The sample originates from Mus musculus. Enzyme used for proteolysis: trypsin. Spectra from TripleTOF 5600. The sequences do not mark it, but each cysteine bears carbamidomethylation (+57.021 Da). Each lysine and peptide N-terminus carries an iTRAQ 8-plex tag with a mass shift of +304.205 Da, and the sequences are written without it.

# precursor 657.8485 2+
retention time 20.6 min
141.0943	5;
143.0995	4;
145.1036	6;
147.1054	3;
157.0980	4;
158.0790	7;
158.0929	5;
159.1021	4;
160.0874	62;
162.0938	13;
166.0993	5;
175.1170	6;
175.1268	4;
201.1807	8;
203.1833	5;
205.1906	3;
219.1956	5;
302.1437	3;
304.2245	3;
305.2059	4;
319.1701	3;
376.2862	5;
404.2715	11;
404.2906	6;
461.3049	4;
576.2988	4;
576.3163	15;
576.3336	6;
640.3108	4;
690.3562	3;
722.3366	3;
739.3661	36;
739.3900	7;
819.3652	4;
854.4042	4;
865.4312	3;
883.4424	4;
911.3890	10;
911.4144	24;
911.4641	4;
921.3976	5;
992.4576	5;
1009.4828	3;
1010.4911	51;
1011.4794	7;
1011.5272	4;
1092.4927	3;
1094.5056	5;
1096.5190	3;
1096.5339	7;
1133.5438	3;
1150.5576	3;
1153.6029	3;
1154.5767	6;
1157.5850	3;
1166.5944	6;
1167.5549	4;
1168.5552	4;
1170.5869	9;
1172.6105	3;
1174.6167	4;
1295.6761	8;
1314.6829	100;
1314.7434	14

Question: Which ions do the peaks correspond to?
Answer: y1-17 at 158.0929 | y1 at 175.1170 | y3-17 at 302.1437 | y3 at 319.1701 | a1 at 376.2862 | b2 at 461.3049 | y6 at 576.3163 | b3 at 576.3336 | y7-17 at 722.3366 | y7 at 739.3661 | b4 at 739.3900 | y8 at 854.4042 | b6-18 at 865.4312 | b6 at 883.4424 | y9 at 911.4144 | prec at 1314.6829

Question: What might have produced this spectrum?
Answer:
1. VGDYGSLSGR, 0.99

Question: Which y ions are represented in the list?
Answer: y1, y3, y6, y7, y8 and y9.

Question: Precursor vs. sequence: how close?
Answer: Calculation gives m/z 657.8514, hence an error of -4.4 ppm.